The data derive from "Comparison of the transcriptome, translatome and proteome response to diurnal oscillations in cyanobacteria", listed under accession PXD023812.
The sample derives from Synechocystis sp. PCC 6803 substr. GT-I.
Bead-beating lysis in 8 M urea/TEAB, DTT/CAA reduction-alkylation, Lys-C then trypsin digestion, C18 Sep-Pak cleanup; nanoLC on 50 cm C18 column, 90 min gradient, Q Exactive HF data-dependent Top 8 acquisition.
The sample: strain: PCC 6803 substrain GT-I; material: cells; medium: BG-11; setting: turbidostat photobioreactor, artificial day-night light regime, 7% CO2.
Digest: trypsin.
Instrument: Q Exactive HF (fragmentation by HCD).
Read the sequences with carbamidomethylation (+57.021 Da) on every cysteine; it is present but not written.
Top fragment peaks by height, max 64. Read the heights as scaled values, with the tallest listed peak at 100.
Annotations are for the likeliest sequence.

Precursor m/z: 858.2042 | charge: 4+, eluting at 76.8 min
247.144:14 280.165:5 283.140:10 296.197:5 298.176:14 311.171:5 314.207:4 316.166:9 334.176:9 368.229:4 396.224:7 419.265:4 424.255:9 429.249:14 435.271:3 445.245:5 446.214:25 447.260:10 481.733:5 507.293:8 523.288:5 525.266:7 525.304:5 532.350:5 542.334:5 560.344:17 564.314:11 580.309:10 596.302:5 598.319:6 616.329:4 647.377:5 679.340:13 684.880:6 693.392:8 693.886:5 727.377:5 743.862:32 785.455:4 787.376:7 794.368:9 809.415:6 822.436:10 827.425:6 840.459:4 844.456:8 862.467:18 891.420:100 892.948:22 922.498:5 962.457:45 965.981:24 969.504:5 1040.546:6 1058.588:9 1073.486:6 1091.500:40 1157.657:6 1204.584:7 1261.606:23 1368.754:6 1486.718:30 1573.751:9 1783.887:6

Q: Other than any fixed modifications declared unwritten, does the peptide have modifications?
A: No, none to report.

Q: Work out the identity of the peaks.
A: y7+ at 891.420, y8+ at 962.457, y9+ at 1091.500, y13++ at 743.862, y13+ at 1486.718, y7++ at 446.214, y17++ at 965.981, y11+ at 1261.606, b8+ at 862.467, b5+ at 560.344, b4-H2O+ at 429.249, internal PLS at 298.176, b2+ at 247.144, y5+ at 679.340, y4+ at 564.314, b4+ at 447.260, internal PQG at 283.140, internal PLSPQG at 580.309, internal QPVV at 424.255, b3+ at 334.176, y6+ at 794.368, b3-H2O+ at 316.166, b10+ at 1058.588, y14+ at 1573.751, b8-H2O+ at 844.456, y14++ at 787.376, y10+ at 1204.584, internal PQGLE at 525.266, internal PQGL at 396.224, y16+ at 1783.887, b11+ at 1157.657, b13-H2O+ at 1368.754, y9-H2O+ at 1073.486, internal FPLS at 445.245, internal PLSPQ at 523.288, internal PQGLEA at 596.302, internal PVV at 296.197, b5-H2O+ at 542.334, internal PVVQT at 525.304, a5+ at 532.350, y8++ at 481.733, internal PLS-H2O at 280.165, b6+ at 647.377, internal SLI at 314.207, a4+ at 419.265, y3+ at 435.271

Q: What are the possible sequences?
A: FVSLISSQPVVQTLFPLSPQGLEAPDDEIFR
Probability: 99%
Lower-ranked matches: none

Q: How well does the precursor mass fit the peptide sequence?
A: theoretical_mz=858.2040; error=+0.3 ppm.

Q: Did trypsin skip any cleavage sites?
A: Zero.

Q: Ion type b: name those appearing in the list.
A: b2, b3, b4, b5, b6, b8, b10 and b11.